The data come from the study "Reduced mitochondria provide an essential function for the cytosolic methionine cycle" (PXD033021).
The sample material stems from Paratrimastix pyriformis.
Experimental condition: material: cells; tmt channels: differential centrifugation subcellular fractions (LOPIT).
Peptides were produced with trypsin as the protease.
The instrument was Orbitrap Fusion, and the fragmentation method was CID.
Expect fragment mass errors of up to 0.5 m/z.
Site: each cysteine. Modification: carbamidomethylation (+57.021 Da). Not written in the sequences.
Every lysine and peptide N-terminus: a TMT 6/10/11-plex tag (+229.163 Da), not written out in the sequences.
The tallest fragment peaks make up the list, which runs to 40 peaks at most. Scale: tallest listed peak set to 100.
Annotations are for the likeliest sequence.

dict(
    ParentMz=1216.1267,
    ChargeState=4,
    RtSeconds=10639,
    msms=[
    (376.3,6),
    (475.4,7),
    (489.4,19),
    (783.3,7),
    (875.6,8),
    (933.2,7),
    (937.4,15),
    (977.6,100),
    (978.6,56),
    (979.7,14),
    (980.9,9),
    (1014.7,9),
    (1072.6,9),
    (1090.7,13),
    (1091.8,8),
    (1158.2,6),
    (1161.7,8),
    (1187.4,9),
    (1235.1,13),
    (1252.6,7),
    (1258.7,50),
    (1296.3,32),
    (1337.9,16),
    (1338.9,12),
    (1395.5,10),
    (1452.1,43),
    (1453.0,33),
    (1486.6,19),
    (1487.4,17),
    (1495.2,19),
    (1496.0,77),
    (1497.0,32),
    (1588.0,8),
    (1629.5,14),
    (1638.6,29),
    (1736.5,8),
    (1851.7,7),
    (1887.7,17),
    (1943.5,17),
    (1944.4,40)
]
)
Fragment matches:
mz,ion
977.6,y6+
978.6,y6+ 13C
1452.1,b24++
1495.2,b25++
1486.6,b25-H2O++ or b25-NH3++
489.4,y6++
1337.9,b22++
937.4,y15++
1090.7,y7+
1395.5,b23++
1187.4,b19++
1014.7,b16++
1161.7,y8+
875.6,b14++
1588.0,y12+
1091.8,y7+ 13C
475.4,y2+
933.2,b15++
376.3,y1+
Match: VLDVDAPHALVNYIDYDTESDVDLSPSTPVMVALPEEFVK (probable, 90%)
Elemental formula: C214[13C]8H344N46[15N]2O71S; Monoisotopic mass: 4860.4713 Da; Error: +1.3 ppm; Explained intensity: 46%; Cleavages seen: 14 of 39; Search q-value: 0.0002; Organism: Paratrimastix pyriformis; Residues the ladder does not order: V1-I14, D17-E19, S20-V22, P26-T28, P29-V32, P35-F38